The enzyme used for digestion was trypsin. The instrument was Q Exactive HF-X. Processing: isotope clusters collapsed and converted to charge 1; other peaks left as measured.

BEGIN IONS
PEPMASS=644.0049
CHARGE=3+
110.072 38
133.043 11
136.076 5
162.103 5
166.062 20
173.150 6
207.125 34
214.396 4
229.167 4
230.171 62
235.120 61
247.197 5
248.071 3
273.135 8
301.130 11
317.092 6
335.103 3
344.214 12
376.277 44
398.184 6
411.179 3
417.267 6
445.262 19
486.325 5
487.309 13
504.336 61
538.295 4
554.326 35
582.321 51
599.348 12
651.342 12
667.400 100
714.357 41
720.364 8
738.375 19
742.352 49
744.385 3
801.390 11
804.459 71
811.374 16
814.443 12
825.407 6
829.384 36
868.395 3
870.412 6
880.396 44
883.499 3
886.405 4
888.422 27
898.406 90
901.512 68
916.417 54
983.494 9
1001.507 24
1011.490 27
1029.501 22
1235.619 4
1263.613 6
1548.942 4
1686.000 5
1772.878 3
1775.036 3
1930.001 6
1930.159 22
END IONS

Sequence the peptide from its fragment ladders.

Precursor m/z = 644.0049, charge = 3+, neutral mass = 1928.993 Da.

Reading from the C-terminal end, the y series starts at water plus a proton (19.018):
y1 376.277: +357.259 = K(+229.16)
y2 504.336: +128.059 = Q
y3 667.400: +163.064 = Y
y4 804.459: +137.059 = H
y5 901.512: +97.053 = P
The whole peptide (MH+) lies 1028.49 above the last y ion, matching an unassigned stretch

Take a proton (1.007) as the start and read the b series from the N-terminus:
b1 344.214: +343.207 = N with the terminal +229.16
b2 445.262: +101.048 = T
b3 582.321: +137.059 = H
b4 742.352: +160.031 = C(+57.02)
b5 829.384: +87.032 = S
b6 916.417: +87.033 = S
b7 1029.501: +113.084 = L/I
b9 1263.613: +234.112 = a mass that would fit A + Y, or F + S, or H + P
MH+ minus water minus the last b ion: 648.38 = an unassigned stretch

The peptide matched here is [TMT6plex]-NTHC[Carbamidomethyl]SSLPHYQK[TMT6plex]; its mass is calculated as 1928.993 Da. The steps do not tell L from I, so the letters chosen there are not shown by the ladders.

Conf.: confident, 99%
Ions assigned:
110.072,imm H
133.043,imm C(cam)
136.076,imm Y
207.125,int PH-CO
230.171,cleaved tag
235.120,int PH
248.071,int C[Carbamidomethyl]S
273.135,int HY-CO
301.130,int HY
317.092,int C[Carbamidomethyl]SS-H2O
335.103,int C[Carbamidomethyl]SS
344.214,b1
376.277,y1
398.184,int PHY
417.267,a2
445.262,b2
486.325,y2-H2O
487.309,y2-NH3
504.336,y2
554.326,a3
582.321,b3
667.400,y3
714.357,a4
742.352,b4
801.390,a5
804.459,y4
811.374,b5-H2O
829.384,b5
888.422,a6
898.406,b6-H2O
901.512,y5
916.417,b6
1001.507,a7
1011.490,b7-H2O
1029.501,b7
1235.619,a9
1263.613,b9
1930.001,prec